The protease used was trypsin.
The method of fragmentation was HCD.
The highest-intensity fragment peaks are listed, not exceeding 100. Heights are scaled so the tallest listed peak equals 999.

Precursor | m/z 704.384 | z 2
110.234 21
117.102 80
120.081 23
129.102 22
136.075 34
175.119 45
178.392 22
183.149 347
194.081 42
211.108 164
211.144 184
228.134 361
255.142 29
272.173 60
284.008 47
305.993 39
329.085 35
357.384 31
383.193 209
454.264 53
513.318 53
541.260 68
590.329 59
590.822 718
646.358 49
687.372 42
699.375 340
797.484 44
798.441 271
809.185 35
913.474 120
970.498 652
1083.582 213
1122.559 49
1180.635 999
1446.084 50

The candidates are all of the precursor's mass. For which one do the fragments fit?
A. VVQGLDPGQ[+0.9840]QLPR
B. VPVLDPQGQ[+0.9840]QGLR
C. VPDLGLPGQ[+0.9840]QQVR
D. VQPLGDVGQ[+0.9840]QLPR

D. Compare the matched b and y ions: 4 for A, 1 for B, 1 for C and 11 for D.

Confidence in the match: strong, 95%
Matched peaks: 175.119 is y1+ | 183.149 is PL-CO internal | 211.108 is b2-NH3+ | 211.144 is PL internal | 228.134 is b2+ | 272.173 is y2+ | 383.193 is PLGD internal | 513.318 is y4+ | 590.822 is y11++ | 699.375 is y6+ | 798.441 is y7+ | 913.474 is y8+ | 970.498 is y9+ | 1083.582 is y10+ | 1180.635 is y11+